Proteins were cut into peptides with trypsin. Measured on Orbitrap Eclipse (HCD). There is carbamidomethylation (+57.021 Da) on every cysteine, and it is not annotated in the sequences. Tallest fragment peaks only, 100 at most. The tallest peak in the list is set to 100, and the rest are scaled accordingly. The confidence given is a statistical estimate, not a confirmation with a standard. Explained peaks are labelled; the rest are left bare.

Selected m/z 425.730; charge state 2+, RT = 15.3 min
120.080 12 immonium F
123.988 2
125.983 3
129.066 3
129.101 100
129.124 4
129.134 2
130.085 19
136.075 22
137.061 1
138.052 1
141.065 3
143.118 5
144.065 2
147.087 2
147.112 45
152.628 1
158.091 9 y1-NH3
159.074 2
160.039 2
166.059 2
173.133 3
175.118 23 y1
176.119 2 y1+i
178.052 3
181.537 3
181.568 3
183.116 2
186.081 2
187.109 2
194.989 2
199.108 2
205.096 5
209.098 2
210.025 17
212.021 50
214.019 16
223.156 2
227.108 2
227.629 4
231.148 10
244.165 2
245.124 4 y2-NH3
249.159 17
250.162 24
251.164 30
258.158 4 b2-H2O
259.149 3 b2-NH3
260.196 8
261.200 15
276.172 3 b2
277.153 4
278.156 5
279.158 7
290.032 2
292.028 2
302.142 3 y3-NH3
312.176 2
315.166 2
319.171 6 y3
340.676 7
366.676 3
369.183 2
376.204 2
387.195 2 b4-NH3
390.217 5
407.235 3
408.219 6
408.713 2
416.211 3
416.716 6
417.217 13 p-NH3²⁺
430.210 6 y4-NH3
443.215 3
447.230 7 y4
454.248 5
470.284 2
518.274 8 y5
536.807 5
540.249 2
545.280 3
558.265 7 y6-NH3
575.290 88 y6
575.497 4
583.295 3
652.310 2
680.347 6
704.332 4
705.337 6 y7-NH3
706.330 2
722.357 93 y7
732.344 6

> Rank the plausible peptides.
1. KFGAQGSR: 0.99